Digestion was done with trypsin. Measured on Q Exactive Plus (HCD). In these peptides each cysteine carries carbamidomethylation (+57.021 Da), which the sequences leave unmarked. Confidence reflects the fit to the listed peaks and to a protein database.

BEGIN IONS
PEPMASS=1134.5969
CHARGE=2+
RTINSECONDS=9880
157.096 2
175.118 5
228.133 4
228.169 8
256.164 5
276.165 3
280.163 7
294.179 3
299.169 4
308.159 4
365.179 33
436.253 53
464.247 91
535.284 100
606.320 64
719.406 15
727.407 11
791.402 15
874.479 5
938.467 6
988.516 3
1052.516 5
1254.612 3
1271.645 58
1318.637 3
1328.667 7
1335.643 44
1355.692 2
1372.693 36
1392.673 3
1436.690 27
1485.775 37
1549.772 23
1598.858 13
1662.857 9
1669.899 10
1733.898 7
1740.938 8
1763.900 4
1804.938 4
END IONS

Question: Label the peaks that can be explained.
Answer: b(6) (535.28); b(5) (464.25); b(7) (606.32); y(11)-CH4SO (1271.65); a(5) (436.25); y(11) (1335.64); y(13)-CH4SO (1485.78); y(12)-CH4SO (1372.69); b(4) (365.18); y(12) (1436.69); y(13) (1549.77); y(7) (791.40); b(8) (719.41); y(14)-CH4SO (1598.86); y(7)-CH4SO (727.41); y(15)-CH4SO (1669.90); y(14) (1662.86); y(16)-CH4SO (1740.94); y(15) (1733.90); a(3) (280.16); y(8) (938.47); y(1) (175.12); y(9) (1052.52); int VGV (256.16); y(16) (1804.94); b(3) (308.16); int GVA (228.13); int GVAA (299.17); y(9)-CH4SO (988.52); y(2) (276.17); int VG (157.10)

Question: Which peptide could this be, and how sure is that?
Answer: [-17.0265]-QPVGVAAIITPWNFPSAM[+15.9949]ITR
Reliability: 0.99

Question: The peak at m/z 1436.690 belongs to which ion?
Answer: Peak at m/z 1436.690, assigned y(12): the last 12 residues (TPWNFPSAMITR), charge 1+.

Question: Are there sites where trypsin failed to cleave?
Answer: Count: 0.

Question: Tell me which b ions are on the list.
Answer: b3, b4, b5, b6, b7 and b8.

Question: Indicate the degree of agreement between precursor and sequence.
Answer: The mass error is +0.9 ppm, as the calculated m/z is 1134.5959.